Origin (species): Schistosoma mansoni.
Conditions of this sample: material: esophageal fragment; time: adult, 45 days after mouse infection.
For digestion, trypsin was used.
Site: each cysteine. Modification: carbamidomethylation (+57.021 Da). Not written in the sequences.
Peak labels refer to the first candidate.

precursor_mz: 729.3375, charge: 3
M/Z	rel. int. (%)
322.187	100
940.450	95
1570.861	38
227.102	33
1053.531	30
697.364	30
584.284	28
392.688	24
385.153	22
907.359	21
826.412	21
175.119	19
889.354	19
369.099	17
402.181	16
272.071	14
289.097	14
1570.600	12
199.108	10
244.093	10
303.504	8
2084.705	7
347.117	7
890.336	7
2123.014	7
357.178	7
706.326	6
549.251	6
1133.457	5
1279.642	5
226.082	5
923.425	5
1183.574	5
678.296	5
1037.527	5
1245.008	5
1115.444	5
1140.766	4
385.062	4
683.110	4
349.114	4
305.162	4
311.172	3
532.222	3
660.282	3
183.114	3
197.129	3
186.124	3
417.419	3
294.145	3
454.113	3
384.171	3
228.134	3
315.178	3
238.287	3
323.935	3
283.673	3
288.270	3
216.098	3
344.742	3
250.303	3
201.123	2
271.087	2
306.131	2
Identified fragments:
* 175.119 = y1 +R
* 322.187 = y2 +F
* 584.284 = y4 +FD
* 697.364 = y5 +L
* 826.412 = y6 +E
* 940.450 = y7 +N
* 1053.531 = y8 +I
* 1279.642 = y10 +PE
* 289.097 = b2 +QC
* 402.181 = b3 +L
* 549.251 = b4 +F
* 678.296 = b5 +E
* 907.359 = b7 +ND
* 1133.457 = b9 +PE
* 305.162 = y2-17
* 923.425 = y7-17
* 271.087 = b2-18
* 272.071 = b2-17
* 384.171 = b3-18
* 385.153 = b3-17
* 532.222 = b4-17
* 660.282 = b5-18
* 889.354 = b7-18
* 890.336 = b7-17
* 1115.444 = b9-18
* 199.108 = PE-28 internal
* 216.098 = EN-28 internal
* 226.082 = EN-18 internal
* 227.102 = PE internal
* 228.134 = IN internal
* 244.093 = EN internal
* 357.178 = EIN internal
Peptide matches:
1. QCLFENDPEINELFDFR - 0.99
Theoretical neutral mass: 2184.9786 Da
Precursor mass error: +5.5 ppm
Backbone bonds with an ion: 12 of 16
Neutral mass: 2184.991 Da
Order taken from the database: Q1-C2, N6-D7, P8-E9, F14-D15